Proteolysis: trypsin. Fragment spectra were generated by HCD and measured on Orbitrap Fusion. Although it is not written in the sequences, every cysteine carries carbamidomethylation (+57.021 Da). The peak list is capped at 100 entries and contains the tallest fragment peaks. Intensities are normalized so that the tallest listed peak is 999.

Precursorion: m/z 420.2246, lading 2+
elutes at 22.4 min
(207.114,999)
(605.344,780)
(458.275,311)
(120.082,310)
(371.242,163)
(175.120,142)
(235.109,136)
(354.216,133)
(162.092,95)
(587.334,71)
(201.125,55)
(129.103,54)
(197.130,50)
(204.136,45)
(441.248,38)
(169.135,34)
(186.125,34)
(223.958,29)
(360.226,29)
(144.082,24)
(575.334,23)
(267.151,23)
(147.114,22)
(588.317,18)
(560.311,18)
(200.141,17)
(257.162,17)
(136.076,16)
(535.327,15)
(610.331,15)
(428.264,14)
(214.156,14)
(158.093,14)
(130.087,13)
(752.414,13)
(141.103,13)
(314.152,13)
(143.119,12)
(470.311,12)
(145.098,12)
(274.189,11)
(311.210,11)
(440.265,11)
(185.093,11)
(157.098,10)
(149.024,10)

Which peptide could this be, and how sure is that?
#1 SFFSPVR, 0.99

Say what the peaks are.
y1 +R at 175.120 | y2 +V at 274.189 | y3 +P at 371.242 | y4 +S at 458.275 | y5 +F at 605.344 | y6 +F at 752.414 | b2 +SF at 235.109 | y1-NH3 at 158.093 | y2-NH3 at 257.162 | y3-NH3 at 354.216 | y4-H2O at 440.265 | y4-NH3 at 441.248 | y5-H2O at 587.334 | y5-NH3 at 588.317 | a2 at 207.114 | SP-CO internal at 157.098 | PV-CO internal at 169.135 | SP internal at 185.093 | PV internal at 197.130 | imm(F) at 120.082

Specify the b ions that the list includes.
b2.

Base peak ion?
The signal at m/z 207.114 is annotated a2: the first 2 residues (SF), charge 1+, minus CO.